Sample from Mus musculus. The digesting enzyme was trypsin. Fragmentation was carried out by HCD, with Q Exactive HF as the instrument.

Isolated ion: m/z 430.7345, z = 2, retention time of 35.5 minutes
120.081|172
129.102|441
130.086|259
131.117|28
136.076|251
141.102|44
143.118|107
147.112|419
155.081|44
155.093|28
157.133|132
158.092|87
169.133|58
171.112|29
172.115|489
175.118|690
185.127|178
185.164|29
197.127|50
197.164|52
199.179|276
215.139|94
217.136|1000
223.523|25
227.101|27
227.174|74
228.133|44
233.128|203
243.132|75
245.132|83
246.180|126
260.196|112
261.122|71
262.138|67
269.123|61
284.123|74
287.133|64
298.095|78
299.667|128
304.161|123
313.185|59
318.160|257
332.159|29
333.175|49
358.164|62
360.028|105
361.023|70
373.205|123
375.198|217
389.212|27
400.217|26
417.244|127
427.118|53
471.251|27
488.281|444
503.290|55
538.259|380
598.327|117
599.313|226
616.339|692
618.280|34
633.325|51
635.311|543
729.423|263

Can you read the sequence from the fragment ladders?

A precursor at m/z 430.7345 with charge 2+ means a neutral mass of 859.454 Da.

Beginning at water plus a proton (19.018), read the y ions from the C-terminus:
y1 175.118: +156.100 = R
y2 304.161: +129.043 = E
y3 417.244: +113.083 = L/I
y4 488.281: +71.037 = A
y5 616.339: +128.058 = Q
y6 729.423: +113.084 = L/I
MH+ minus the last y ion: 131.04 = M

Match: MLQALER, calculated mass 859.459 Da. The steps do not tell L from I, so the letters chosen there are not shown by the ladders.

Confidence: 0.99
Assigned peaks: 175.118 [y1 +R]; 304.161 [y2 +E]; 417.244 [y3 +L]; 488.281 [y4 +A]; 616.339 [y5 +Q]; 729.423 [y6 +L]; 245.132 [b2 +ML]; 158.092 [y1-NH3]; 287.133 [y2-NH3]; 400.217 [y3-NH3]; 471.251 [y4-NH3]; 598.327 [y5-H2O]; 599.313 [y5-NH3]; 299.667 [y5-H2O²⁺]; 217.136 [a2]; 313.185 [int(LQA)]